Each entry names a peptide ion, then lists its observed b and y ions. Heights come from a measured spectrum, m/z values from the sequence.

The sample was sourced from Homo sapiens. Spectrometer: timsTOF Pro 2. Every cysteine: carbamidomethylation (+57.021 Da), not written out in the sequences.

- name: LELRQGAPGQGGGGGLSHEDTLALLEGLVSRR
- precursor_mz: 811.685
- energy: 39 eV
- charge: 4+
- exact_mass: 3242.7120
pic 418.25 / 26 [y3]
pic 433.25 / 15 [b8++]
pic 461.76 / 53 [b9++]
pic 512.32 / 33 [b4]
pic 525.79 / 100 [b10++]
pic 554.30 / 28 [b11++]
pic 611.32 / 72 [b13++]
pic 640.38 / 7 [b5]
pic 668.34 / 20 [b15++]
pic 721.92 / 37 [y13++]
pic 768.44 / 18 [b7]
pic 854.97 / 50 [y15++]
pic 865.49 / 27 [b8]
pic 898.49 / 20 [y16++]
pic 901.45 / 35 [b19++]
pic 922.51 / 20 [b9]
pic 955.03 / 8 [y17++]
pic 958.96 / 17 [b20++]
pic 983.54 / 19 [y18++]
pic 1012.05 / 35 [y19++]
pic 1040.56 / 38 [y20++]
pic 1050.57 / 8 [b10]
pic 1069.07 / 16 [y21++]
pic 1097.58 / 15 [y22++]
pic 1113.67 / 31 [y10]
pic 1164.61 / 21 [b12]
pic 1190.12 / 7 [y24++]
pic 1238.65 / 7 [y25++]
pic 1278.65 / 9 [b14]
pic 1413.74 / 9 [b29++]

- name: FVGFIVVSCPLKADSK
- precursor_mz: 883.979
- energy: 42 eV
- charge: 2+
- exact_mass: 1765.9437
pic 234.14 / 28 [y2]
pic 247.14 / 28 [b2]
pic 304.17 / 28 [b3]
pic 420.21 / 31 [y4]
pic 451.23 / 68 [b4]
pic 548.30 / 62 [y5]
pic 564.32 / 70 [b5]
pic 663.39 / 36 [b6]
pic 758.44 / 28 [y7]
pic 762.45 / 14 [b7]
pic 849.49 / 16 [b8]
pic 918.47 / 38 [y8]
pic 1005.50 / 16 [y9]
pic 1104.57 / 14 [y10]
pic 1106.57 / 51 [b10]
pic 1203.64 / 100 [y11]
pic 1219.65 / 14 [b11]
pic 1316.72 / 30 [y12]
pic 1520.81 / 14 [y14]
pic 1620.85 / 43 [b15]

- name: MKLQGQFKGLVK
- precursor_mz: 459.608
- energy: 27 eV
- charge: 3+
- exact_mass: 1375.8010
pic 246.18 / 23 [y2]
pic 373.23 / 37 [b3]
pic 410.26 / 21 [y7++]
pic 416.29 / 24 [y4]
pic 438.77 / 100 [y8++]
pic 544.38 / 39 [y5]
pic 558.31 / 31 [b5]
pic 559.34 / 59 [y10++]
pic 686.37 / 34 [b6]
pic 691.45 / 10 [y6]
pic 819.51 / 11 [y7]
pic 876.53 / 41 [y8]
pic 1004.59 / 43 [y9]
pic 1117.67 / 41 [y10]

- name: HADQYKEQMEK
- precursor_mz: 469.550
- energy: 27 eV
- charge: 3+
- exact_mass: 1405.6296
pic 276.16 / 75 [y2]
pic 324.13 / 100 [b3]
pic 407.20 / 58 [y3]
pic 436.70 / 24 [b7++]
pic 452.19 / 19 [b4]
pic 500.73 / 25 [b8++]
pic 535.25 / 39 [y4]
pic 542.26 / 12 [y8++]
pic 599.77 / 39 [y9++]
pic 615.25 / 81 [b5]
pic 635.29 / 57 [y10++]
pic 664.30 / 51 [y5]
pic 792.39 / 24 [y6]
pic 872.39 / 23 [b7]
pic 955.46 / 51 [y7]
pic 1000.45 / 19 [b8]
pic 1083.51 / 24 [y8]

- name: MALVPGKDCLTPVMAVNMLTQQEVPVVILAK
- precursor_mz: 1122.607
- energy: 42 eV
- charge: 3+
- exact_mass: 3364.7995
pic 316.17 / 41 [b3]
pic 331.23 / 69 [y3]
pic 415.24 / 57 [b4]
pic 444.32 / 37 [y4]
pic 543.39 / 31 [y5]
pic 593.80 / 14 [b11++]
pic 662.90 / 44 [y12++]
pic 739.51 / 69 [y7]
pic 841.98 / 100 [y15++]
pic 899.46 / 34 [b17++]
pic 964.98 / 14 [b18++]
pic 967.62 / 37 [y9]
pic 1021.52 / 69 [b19++]
pic 1085.55 / 37 [b10]
pic 1090.61 / 67 [y20++]
pic 1200.10 / 14 [b22++]
pic 1223.74 / 43 [y11]
pic 1264.62 / 36 [b23++]
pic 1324.78 / 14 [y12]
pic 1382.72 / 70 [b13]
pic 1476.29 / 14 [y27++]
pic 1518.29 / 14 [b28++]
pic 1525.83 / 59 [y28++]
pic 1574.84 / 16 [b29++]

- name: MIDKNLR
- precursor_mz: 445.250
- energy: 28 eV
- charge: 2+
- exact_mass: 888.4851
pic 288.20 / 12 [y2]
pic 402.25 / 14 [y3]
pic 488.25 / 13 [b4]
pic 530.34 / 22 [y4]
pic 645.37 / 100 [y5]
pic 758.45 / 23 [y6]

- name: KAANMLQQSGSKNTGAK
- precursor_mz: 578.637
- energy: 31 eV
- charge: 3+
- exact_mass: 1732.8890
pic 271.18 / 36 [b3]
pic 309.68 / 46 [y6++]
pic 353.20 / 22 [y7++]
pic 376.22 / 35 [y4]
pic 379.20 / 36 [b7++]
pic 385.22 / 31 [b4]
pic 425.22 / 40 [y9++]
pic 443.23 / 31 [b8++]
pic 489.25 / 7 [y10++]
pic 490.26 / 57 [y5]
pic 515.26 / 28 [b10++]
pic 516.26 / 90 [b5]
pic 558.78 / 82 [b11++]
pic 609.83 / 15 [y12++]
pic 618.36 / 6 [y6]
pic 629.34 / 14 [b6]
pic 705.39 / 30 [y7]
pic 730.37 / 6 [b14++]
pic 732.37 / 17 [y14++]
pic 757.40 / 24 [b7]
pic 762.41 / 66 [y8]
pic 767.89 / 20 [y15++]
pic 803.40 / 6 [y16++]
pic 849.44 / 100 [y9]
pic 885.46 / 25 [b8]
pic 977.50 / 38 [y10]
pic 1105.56 / 22 [y11]

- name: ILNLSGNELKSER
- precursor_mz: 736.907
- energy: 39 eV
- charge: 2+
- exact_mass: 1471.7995
pic 304.16 / 27 [y2]
pic 341.22 / 57 [b3]
pic 391.19 / 16 [y3]
pic 454.30 / 13 [b4]
pic 519.29 / 28 [y4]
pic 541.33 / 28 [b5]
pic 598.36 / 65 [b6]
pic 632.37 / 52 [y5]
pic 761.42 / 14 [y6]
pic 875.46 / 62 [y7]
pic 932.48 / 100 [y8]
pic 1019.51 / 89 [y9]
pic 1132.60 / 34 [y10]
pic 1246.64 / 62 [y11]
pic 1298.70 / 27 [b12]
pic 1359.72 / 25 [y12]

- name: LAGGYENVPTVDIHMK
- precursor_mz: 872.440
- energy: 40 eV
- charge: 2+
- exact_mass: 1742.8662
pic 185.13 / 17 [b2]
pic 242.15 / 21 [b3]
pic 278.15 / 8 [y2]
pic 299.17 / 41 [b4]
pic 415.21 / 45 [y3]
pic 462.23 / 41 [b5]
pic 528.30 / 50 [y4]
pic 591.28 / 47 [b6]
pic 643.32 / 21 [y5]
pic 705.32 / 8 [b7]
pic 742.39 / 9 [y6]
pic 804.39 / 33 [b8]
pic 843.44 / 26 [y7]
pic 940.49 / 100 [y8]
pic 1039.56 / 18 [y9]
pic 1101.56 / 17 [b11]
pic 1153.60 / 32 [y10]
pic 1282.65 / 17 [y11]
pic 1329.67 / 18 [b13]
pic 1559.75 / 17 [y14]
pic 1630.79 / 8 [y15]

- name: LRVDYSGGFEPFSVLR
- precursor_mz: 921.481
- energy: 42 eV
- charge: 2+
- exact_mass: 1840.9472
pic 270.19 / 84 [b2]
pic 369.26 / 42 [b3]
pic 474.30 / 55 [y4]
pic 484.29 / 100 [b4]
pic 647.35 / 16 [b5]
pic 718.42 / 94 [y6]
pic 734.38 / 16 [b6]
pic 848.43 / 21 [b8]
pic 995.49 / 34 [b9]
pic 1124.54 / 68 [b10]
pic 1195.61 / 50 [y11]
pic 1473.70 / 16 [y13]
pic 1572.77 / 23 [y14]

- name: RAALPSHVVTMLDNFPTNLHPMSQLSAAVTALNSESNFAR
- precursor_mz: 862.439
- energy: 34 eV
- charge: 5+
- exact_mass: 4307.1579
pic 393.22 / 58 [y3]
pic 416.74 / 33 [b8++]
pic 466.28 / 25 [b9++]
pic 507.27 / 58 [y4]
pic 516.80 / 31 [b10++]
pic 519.25 / 28 [y9++]
pic 582.32 / 29 [b11++]
pic 594.30 / 36 [y5]
pic 596.35 / 34 [b6]
pic 638.86 / 37 [b12++]
pic 654.83 / 100 [y12++]
pic 696.38 / 48 [b13++]
pic 723.34 / 27 [y6]
pic 753.40 / 61 [b14++]
pic 810.37 / 71 [y7]
pic 826.93 / 39 [b15++]
pic 875.46 / 48 [b16++]
pic 924.42 / 96 [y8]
pic 931.55 / 27 [b9]
pic 983.00 / 29 [b18++]
pic 1037.50 / 29 [y9]
pic 1039.55 / 12 [b19++]
pic 1108.54 / 49 [y10]
pic 1163.64 / 12 [b11]
pic 1172.59 / 40 [y22++]
pic 1209.59 / 76 [y11]
pic 1379.69 / 27 [y13]
pic 1505.79 / 13 [b14]

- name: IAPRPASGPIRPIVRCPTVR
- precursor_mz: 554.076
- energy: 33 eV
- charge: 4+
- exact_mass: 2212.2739
pic 438.28 / 47 [b4]
pic 444.25 / 100 [y7++]
pic 472.29 / 25 [y4]
pic 549.32 / 16 [y9++]
pic 632.32 / 65 [y5]
pic 713.44 / 49 [b14++]
pic 750.43 / 29 [b8]
pic 839.98 / 41 [y15++]

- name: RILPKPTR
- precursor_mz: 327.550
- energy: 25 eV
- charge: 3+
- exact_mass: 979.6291
pic 175.12 / 75 [y1]
pic 270.19 / 10 [b2]
pic 276.17 / 61 [y2]
pic 353.24 / 55 [b6++]
pic 373.22 / 100 [y3]
pic 383.28 / 78 [b3]
pic 501.31 / 55 [y4]
pic 598.37 / 52 [y5]

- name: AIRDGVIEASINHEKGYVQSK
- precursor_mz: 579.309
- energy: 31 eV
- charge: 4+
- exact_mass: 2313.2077
pic 362.20 / 23 [y3]
pic 456.26 / 15 [b4]
pic 461.27 / 24 [y4]
pic 463.26 / 12 [b9++]
pic 513.28 / 30 [b5]
pic 538.28 / 10 [y9++]
pic 612.35 / 100 [b6]
pic 620.34 / 29 [b12++]
pic 624.34 / 12 [y5]
pic 681.36 / 5 [y6]
pic 695.36 / 18 [y12++]
pic 725.43 / 23 [b7]
pic 730.88 / 5 [y13++]
pic 795.40 / 16 [y14++]
pic 809.45 / 10 [y7]
pic 851.94 / 10 [y15++]
pic 854.47 / 6 [b8]
pic 938.49 / 5 [y8]
pic 1075.55 / 15 [y9]